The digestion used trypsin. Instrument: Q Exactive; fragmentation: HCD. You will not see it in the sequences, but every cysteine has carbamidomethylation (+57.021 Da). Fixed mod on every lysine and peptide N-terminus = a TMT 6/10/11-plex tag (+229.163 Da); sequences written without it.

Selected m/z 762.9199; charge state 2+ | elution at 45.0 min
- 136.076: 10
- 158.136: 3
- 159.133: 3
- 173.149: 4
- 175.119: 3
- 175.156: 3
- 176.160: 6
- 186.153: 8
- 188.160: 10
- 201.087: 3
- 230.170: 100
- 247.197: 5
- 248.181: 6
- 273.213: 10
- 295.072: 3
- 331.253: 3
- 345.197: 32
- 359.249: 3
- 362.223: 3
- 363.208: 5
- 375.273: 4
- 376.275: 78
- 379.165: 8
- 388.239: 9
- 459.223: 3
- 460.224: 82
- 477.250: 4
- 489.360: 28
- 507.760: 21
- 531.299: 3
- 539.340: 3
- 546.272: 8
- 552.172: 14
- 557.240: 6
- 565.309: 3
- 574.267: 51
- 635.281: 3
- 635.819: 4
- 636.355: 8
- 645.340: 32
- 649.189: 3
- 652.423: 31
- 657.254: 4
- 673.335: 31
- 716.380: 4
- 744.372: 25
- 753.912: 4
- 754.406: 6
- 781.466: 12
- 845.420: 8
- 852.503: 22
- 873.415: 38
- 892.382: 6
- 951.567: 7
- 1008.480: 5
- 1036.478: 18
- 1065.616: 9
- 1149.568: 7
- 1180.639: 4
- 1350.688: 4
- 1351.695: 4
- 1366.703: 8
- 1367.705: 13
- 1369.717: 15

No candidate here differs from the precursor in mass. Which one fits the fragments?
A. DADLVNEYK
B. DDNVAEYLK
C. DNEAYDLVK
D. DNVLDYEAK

Candidate B, DDNVAEYLK.

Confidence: 0.99
Peaks accounted for: Y immonium at 136.08 | int AE at 201.09 | tag ion at 230.17 | b1 at 345.20 | y1-17 at 359.25 | y1 at 376.28 | b2 at 460.22 | y2 at 489.36 | a3 at 546.27 | b3-17 at 557.24 | b3 at 574.27 | a4 at 645.34 | y3 at 652.42 | b4 at 673.34 | a5 at 716.38 | b5 at 744.37 | p-18^2 at 753.91 | p-17^2 at 754.41 | y4 at 781.47 | a6 at 845.42 | y5 at 852.50 | b6 at 873.42 | y6 at 951.57 | a7 at 1008.48 | b7 at 1036.48 | y7 at 1065.62 | b8 at 1149.57 | y8 at 1180.64